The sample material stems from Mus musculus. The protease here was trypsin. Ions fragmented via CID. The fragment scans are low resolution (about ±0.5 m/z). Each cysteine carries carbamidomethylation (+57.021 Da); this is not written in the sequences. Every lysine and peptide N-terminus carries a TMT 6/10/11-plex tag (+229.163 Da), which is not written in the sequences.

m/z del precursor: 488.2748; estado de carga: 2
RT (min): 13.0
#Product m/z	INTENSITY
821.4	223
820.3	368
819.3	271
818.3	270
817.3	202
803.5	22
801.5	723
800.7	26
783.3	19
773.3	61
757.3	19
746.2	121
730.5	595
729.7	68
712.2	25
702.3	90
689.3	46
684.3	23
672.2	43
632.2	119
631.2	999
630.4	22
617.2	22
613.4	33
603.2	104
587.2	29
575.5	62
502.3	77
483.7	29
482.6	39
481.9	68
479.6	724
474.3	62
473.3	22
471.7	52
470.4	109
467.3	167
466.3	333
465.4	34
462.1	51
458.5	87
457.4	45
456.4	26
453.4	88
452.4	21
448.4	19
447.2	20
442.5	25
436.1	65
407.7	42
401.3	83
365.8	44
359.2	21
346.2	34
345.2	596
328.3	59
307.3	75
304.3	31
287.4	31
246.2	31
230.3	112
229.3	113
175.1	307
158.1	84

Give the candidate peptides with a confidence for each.
GNTEVAR (0.99)

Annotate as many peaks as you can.
631.2: b4 | 479.6: precursor-H2O^2 | 801.5: b6 | 345.2: y3 | 730.5: b5 | 175.1: y1 | 632.2: b4 M+1 | 158.1: y1-NH3 | 401.3: b2 | 502.3: b3 | 575.5: y5 | 328.3: y3-NH3 | 613.4: b4-H2O | 246.2: y2 | 287.4: b1

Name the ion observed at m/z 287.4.
m/z 287.4 is identified as b1, representing the first residue (G), charge 1+.

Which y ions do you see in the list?
y1, y2, y3 and y5.